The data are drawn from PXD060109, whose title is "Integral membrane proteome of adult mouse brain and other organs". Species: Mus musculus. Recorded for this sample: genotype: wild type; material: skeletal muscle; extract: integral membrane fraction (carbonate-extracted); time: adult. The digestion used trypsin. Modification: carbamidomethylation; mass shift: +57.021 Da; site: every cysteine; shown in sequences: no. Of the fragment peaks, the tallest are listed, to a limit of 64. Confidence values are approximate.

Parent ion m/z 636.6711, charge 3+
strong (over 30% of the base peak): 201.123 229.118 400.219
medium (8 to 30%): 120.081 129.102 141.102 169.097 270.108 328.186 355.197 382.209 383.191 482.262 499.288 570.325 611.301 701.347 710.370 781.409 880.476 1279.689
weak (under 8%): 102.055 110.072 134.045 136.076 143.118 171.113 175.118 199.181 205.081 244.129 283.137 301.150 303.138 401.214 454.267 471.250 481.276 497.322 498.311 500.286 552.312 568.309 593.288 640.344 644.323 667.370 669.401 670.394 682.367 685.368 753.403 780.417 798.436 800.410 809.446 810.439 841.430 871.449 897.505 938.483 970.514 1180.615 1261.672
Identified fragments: 134.045 -> y1 +D, 205.081 -> y2 +A, 644.323 -> y6, 701.347 -> y7 +G, 800.410 -> y8 +V, 871.449 -> y9 +A, 970.514 -> y10 +V, 229.118 -> b2 +DI, 328.186 -> b3 +V, 482.262 -> b5 +PG, 710.370 -> b7 +DI, 809.446 -> b8 +V, 938.483 -> b9 +E, 383.191 -> y4-H2O, 1180.615 -> y12-H2O, 201.123 -> a2, 454.267 -> a5, 141.102 -> internal PA-CO, 143.118 -> internal VA-CO, 169.097 -> internal PA, 171.113 -> internal VA, 244.129 -> internal DK, 270.108 -> internal PGD, 301.150 -> internal GDK, 400.219 -> internal VGDK, 611.301 -> internal PGDIVE, 102.055 -> imm(E)
Top candidate: DIVPGDIVEVAVGDKVPAD
Match probability: 99%
Next best: none found
Modifications: none
Molecular formula: C84H138N20O30
Precursor error: +1.4 ppm
Backbone bonds with an ion: 12 of 18
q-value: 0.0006
Observed mass: 1906.991 Da
Order not shown by the fragments: D1-I2, P4-G5, D6-I7, D14-P17